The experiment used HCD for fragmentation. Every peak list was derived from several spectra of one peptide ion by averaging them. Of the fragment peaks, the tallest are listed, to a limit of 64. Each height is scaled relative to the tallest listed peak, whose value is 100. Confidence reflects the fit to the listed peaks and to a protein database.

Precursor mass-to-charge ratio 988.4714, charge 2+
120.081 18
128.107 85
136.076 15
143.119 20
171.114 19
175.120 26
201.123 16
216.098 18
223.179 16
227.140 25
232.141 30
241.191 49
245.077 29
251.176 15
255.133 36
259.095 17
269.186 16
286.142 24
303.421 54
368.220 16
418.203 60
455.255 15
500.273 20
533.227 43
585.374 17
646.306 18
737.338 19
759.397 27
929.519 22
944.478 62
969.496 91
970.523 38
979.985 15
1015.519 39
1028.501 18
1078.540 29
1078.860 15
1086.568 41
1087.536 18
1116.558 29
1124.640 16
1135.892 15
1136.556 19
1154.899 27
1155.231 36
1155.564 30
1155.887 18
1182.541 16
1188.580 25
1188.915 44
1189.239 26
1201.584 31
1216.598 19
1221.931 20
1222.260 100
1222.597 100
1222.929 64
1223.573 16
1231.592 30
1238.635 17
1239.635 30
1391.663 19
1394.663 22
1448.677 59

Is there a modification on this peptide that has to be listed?
Yes, the peptide bears oxidation to kynurenine on W7.

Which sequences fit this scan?
GLDELGW(kyn)DAAGQLIDGEGR - 99%

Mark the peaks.
143.119 = a2 | 171.114 = b2 | 175.120 = y1 | 232.141 = y2 | 286.142 = b3 | 418.203 = y4 | 533.227 = y5 | 646.306 = y6 | 759.397 = y7 | 944.478 = y9 | 1015.519 = y10 | 1086.568 = y11 | 1201.584 = y12 | 1391.663 = y13 | 1448.677 = y14

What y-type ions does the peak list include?
y1, y2, y4, y5, y6, y7, y9, y10, y11, y12, y13 and y14.

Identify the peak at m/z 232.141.
The ion at m/z 232.141 is y2, corresponding to the last 2 residues (GR), charge 1+.

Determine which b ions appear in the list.
b2 and b3.

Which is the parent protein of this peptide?
Bifunctional glutathionylspermidine synthetase/amidase (gss, P0AES0), residues 415 to 433.